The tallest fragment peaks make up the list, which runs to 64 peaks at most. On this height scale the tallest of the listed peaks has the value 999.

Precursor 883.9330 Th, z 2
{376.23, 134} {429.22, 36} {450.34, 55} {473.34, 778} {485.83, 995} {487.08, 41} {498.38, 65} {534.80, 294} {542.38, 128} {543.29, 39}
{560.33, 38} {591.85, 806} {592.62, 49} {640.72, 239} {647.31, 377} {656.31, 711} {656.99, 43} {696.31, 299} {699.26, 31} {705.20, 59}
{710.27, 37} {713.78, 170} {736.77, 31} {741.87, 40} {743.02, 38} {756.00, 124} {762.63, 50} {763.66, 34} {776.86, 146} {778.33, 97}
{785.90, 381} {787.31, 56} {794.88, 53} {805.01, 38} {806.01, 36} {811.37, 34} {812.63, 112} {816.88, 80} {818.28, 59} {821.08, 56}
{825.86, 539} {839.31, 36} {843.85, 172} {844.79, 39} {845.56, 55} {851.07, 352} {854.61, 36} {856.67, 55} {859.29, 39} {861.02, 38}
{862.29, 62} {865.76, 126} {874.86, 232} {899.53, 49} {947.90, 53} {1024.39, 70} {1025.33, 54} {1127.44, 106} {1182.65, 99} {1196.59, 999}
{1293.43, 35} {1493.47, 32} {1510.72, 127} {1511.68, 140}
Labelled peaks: {"y1": 376.23, "y2": 473.34, "y5-H3PO4²⁺": 485.83, "b4": 487.08, "y5²⁺": 534.80, "y3-H3PO4": 542.38, "y7-H3PO4²⁺": 591.85, "y7²⁺": 640.72, "b10-H3PO4²⁺": 647.31, "y8-H3PO4²⁺": 656.31, "b10²⁺ or y8-H2O²⁺": 696.31, "b6": 699.26, "y9-H3PO4²⁺": 713.78, "y10-H3PO4²⁺": 778.33, "prec-H2O²⁺": 874.86, "y4-H3PO4": 899.53, "b8": 1127.44, "y7-H3PO4": 1182.65, "b9-H3PO4": 1196.59, "b10-H3PO4": 1293.43}
Candidates, best first:
1. [+42.0106]-AEDEPDAK[+229.1629]S[+79.9663]PK[+229.1629]: 0.99
PTMs: acetylation on the N-terminus, a TMT 6/10/11-plex tag on K8, phosphorylation on S9 and a TMT 6/10/11-plex tag on K11
Chemical formula: C67[13C]8H122N15[15N]2O29P
Calculated mass: 1765.8541 Da
Mass error: -1.5 ppm
Backbone bonds with an ion: 5 of 10
Protein: DNA-binding protein RFX5 (RFX5, P48382)
Residues: 2-12
Taxon: Homo sapiens
Measured neutral mass: 1765.851 Da
Residues whose order the peaks leave open: A1-E4, P5-D6, A7-K8

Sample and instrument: The sample was taken from Homo sapiens. The sample: strain: HEK293T; material: cells; extract: phosphopeptide enrichment (Fe-NTA); fraction: 1. Protein digestion was performed with trypsin. Acquired on Orbitrap Fusion Lumos with CID. Fragment tolerance: 0.5 m/z.